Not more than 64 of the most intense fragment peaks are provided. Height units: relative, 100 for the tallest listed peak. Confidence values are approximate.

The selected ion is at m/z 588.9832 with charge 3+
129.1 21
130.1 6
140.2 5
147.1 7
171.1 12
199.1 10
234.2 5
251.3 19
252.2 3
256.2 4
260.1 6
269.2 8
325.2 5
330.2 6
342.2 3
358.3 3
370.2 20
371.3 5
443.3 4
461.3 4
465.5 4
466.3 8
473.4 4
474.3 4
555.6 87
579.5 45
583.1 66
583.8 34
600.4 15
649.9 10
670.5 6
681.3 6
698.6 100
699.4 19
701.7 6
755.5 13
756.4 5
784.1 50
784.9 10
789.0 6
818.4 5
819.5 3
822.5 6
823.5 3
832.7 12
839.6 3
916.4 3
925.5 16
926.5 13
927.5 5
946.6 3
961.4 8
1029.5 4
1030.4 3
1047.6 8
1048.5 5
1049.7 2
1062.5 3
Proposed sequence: TPGNPVSSARKPGSAGGPK
Confidence: high, 99%
Formula: C74H125N25O25
Theoretical neutral mass: 1763.9278 Da
Mass error: -0.0 ppm
Backbone bonds with an ion: 9 of 18
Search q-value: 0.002
Source protein: CLIP-associating protein 2 (Clasp2, Q8BRT1)
Residues: 40-58
Measured neutral mass: 1763.928 Da
Residues whose order the peaks leave open: S7-K11, P12-A15, G16-P18
Assigned peaks: {"129.1": "y1-H2O", "147.1": "y1", "171.1": "a2", "199.1": "b2", "256.2": "b3", "358.3": "y4", "370.2": "b4", "371.3": "b4 M+1", "466.3": "y15+++", "555.6": "y18+++", "583.1": "parent-H2O+++", "600.4": "y13++", "649.9": "y14++", "670.5": "y8", "698.6": "y15++", "755.5": "y16++", "784.1": "y17++", "832.7": "y18++"}

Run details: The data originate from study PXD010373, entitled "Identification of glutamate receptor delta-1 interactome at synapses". Source organism: Mus musculus. Conditions of this sample: strain: Swiss; material: brain synaptic membrane fraction; time: postnatal day 15; extract: immunoprecipitation, on-bead tryptic digest. The sample was digested using trypsin. Instrument used: Orbitrap Fusion Lumos. Fragmentation used: HCD. Fragments were measured at unit resolution, so match them within 0.5 m/z.